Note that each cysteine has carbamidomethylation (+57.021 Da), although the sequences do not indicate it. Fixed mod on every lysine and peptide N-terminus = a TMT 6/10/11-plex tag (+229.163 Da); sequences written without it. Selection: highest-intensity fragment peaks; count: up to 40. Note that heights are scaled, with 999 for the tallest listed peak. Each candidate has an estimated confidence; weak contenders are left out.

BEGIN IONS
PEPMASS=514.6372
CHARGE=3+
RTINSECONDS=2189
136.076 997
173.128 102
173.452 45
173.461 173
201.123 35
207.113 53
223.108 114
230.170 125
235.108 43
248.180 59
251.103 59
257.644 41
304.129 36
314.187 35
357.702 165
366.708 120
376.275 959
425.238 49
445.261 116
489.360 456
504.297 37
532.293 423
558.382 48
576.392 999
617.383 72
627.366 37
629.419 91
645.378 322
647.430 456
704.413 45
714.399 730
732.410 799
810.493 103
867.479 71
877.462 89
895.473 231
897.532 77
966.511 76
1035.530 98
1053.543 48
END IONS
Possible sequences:
* SQSLSYASLK (99%)
PTMs: only the fixed ones
Calculated monoisotopic mass: 1540.8867 Da
Error: +2.0 ppm
Explained intensity: 92%
Bonds covered: 8 of 9
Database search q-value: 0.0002
Protein: A-kinase anchor protein 4 (AKAP4, Q5JQC9)
Taxon: Homo sapiens
Residues whose order the peaks leave open: S1-Q2
Explained peaks: 136.076 imm(Y), 173.128 internal SL-CO, 201.123 internal SL, 207.113 internal YA-CO, 223.108 internal SY-CO, 230.170 intact tag, 235.108 internal YA, 251.103 internal SY, 376.275 y1, 445.261 b2, 489.360 y2, 504.297 a3, 532.293 b3, 558.382 y3-H2O, 576.392 y3, 617.383 a4, 627.366 b4-H2O, 629.419 y4-H2O, 645.378 b4, 647.430 y4, 704.413 a5, 714.399 b5-H2O, 732.410 b5, 810.493 y5, 867.479 a6, 877.462 b6-H2O, 895.473 b6, 897.532 y6, 966.511 b7, 1035.530 b8-H2O, 1053.543 b8

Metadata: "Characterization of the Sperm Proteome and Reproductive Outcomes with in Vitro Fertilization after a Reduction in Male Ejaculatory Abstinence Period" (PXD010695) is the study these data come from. Sampled organism(s): Homo sapiens. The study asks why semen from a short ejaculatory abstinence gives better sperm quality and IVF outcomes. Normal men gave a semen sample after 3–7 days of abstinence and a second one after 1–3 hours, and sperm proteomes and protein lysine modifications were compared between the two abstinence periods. For digestion, trypsin was used. Recorded with HCD fragmentation (instrument: Orbitrap Fusion).